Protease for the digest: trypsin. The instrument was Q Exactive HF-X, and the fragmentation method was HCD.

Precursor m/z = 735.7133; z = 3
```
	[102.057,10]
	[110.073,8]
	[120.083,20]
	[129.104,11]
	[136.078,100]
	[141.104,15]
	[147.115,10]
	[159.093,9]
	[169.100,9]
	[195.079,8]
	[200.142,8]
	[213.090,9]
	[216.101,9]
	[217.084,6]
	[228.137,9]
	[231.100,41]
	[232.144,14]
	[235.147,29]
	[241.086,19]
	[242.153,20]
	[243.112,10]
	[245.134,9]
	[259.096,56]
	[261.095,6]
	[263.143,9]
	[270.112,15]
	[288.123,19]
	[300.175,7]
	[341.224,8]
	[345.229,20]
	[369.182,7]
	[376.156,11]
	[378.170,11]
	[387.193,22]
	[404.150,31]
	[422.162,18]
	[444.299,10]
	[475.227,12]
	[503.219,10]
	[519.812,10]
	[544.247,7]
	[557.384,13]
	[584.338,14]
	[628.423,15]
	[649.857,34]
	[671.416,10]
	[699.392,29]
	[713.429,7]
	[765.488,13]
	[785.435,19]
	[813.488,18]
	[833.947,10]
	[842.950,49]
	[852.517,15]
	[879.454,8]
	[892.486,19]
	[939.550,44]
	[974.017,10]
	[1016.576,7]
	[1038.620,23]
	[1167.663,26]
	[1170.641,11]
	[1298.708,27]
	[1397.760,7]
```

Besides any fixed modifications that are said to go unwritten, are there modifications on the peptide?
Nope.

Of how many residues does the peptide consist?
The peptide is 20 residues long.

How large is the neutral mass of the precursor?
The expression (m/z − 1.00728) × 3 evaluates to 2204.118 Da.

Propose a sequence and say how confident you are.
EEYVDTAVMEVSSHALVLGR
P(correct): 99%
Alternatives: none close

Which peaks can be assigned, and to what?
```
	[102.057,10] [a1]
	[110.073,8] [imm. H]
	[120.083,20] [?]
	[129.104,11] [?]
	[136.078,100] [imm. Y]
	[141.104,15] [?]
	[147.115,10] [?]
	[159.093,9] [?]
	[169.100,9] [?]
	[195.079,8] [?]
	[200.142,8] [?]
	[213.090,9] [?]
	[216.101,9] [?]
	[217.084,6] [internal DT]
	[228.137,9] [?]
	[231.100,41] [a2]
	[232.144,14] [y2]
	[235.147,29] [internal YV-CO]
	[241.086,19] [b2-H2O]
	[242.153,20] [?]
	[243.112,10] [?]
	[245.134,9] [?]
	[259.096,56] [b2]
	[261.095,6] [internal ME]
	[263.143,9] [internal YV]
	[270.112,15] [internal DTA-H2O]
	[288.123,19] [internal DTA]
	[300.175,7] [?]
	[341.224,8] [?]
	[345.229,20] [y3]
	[369.182,7] [?]
	[376.156,11] [?]
	[378.170,11] [internal YVD]
	[387.193,22] [internal VDTA]
	[404.150,31] [b3-H2O]
	[422.162,18] [b3]
	[444.299,10] [y4]
	[475.227,12] [?]
	[503.219,10] [b4-H2O]
	[519.812,10] [y10(2+)]
	[544.247,7] [?]
	[557.384,13] [y5]
	[584.338,14] [y11(2+)]
	[628.423,15] [y6]
	[649.857,34] [y12(2+)]
	[671.416,10] [?]
	[699.392,29] [y13(2+)]
	[713.429,7] [?]
	[765.488,13] [y7]
	[785.435,19] [y15(2+)]
	[813.488,18] [?]
	[833.947,10] [y16-H2O(2+)]
	[842.950,49] [y16(2+)]
	[852.517,15] [y8]
	[879.454,8] [?]
	[892.486,19] [y17(2+)]
	[939.550,44] [y9]
	[974.017,10] [y18(2+)]
	[1016.576,7] [?]
	[1038.620,23] [y10]
	[1167.663,26] [y11]
	[1170.641,11] [?]
	[1298.708,27] [y12]
	[1397.760,7] [?]
```

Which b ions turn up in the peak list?
b2 and b3.

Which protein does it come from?
UDP-N-acetylmuramoyl-L-alanyl-D-glutamate--2,6-diaminopimelate ligase (murE, A0A1D2LWG4, Brochothrix thermosphacta), residues 166 to 185.

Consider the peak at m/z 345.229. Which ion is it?
The peak at m/z 345.229 comes from y3, that is, the last 3 residues (LGR), charge 1+.

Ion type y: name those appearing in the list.
y2, y3, y4, y5, y6, y7, y8, y9, y10, y11, y12, y13, y15, y16, y17 and y18.